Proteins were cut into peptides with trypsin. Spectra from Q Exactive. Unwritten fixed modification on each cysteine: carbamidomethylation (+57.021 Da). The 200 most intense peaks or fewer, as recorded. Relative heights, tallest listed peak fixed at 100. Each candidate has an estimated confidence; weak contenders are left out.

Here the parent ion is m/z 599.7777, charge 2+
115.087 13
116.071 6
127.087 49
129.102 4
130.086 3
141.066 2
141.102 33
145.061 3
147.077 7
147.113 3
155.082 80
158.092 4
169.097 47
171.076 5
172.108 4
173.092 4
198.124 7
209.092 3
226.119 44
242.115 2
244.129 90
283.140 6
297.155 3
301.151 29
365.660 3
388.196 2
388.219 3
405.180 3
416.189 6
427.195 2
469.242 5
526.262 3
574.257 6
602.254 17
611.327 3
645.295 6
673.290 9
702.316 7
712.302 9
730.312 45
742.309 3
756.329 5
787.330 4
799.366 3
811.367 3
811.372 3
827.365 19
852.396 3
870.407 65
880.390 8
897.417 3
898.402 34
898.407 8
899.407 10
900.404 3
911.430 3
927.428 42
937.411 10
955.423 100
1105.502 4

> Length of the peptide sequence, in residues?
Number of residues: 14.

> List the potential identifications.
SGDRGEAGPAGPAG
Chance of being right: 99%

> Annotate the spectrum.
int(GP-CO) 127.087, int(PA-CO) 141.102, b2 145.061, y2 147.077, int(GP) 155.082, int(PA) 169.097, y3-H2O 226.119, y3 244.129, y4-H2O 283.140, int(AGPA) 297.155, y4 301.151, b8 2+ 365.660, a4 388.196, b9-H2O 2+ 405.180, b4 416.189, y6 469.242, y7 526.262, a6 574.257, b6 602.254, a7 645.295, b7 673.290, a8 702.316, b8-H2O 712.302, b8 730.312, a9 799.366, b9 827.365, a10 870.407, b10-H2O 880.390, b10 898.402, b10 13C 899.407, b10 13C2 900.404, a11 927.428, b11-H2O 937.411, b11 955.423, b13-H2O 1105.502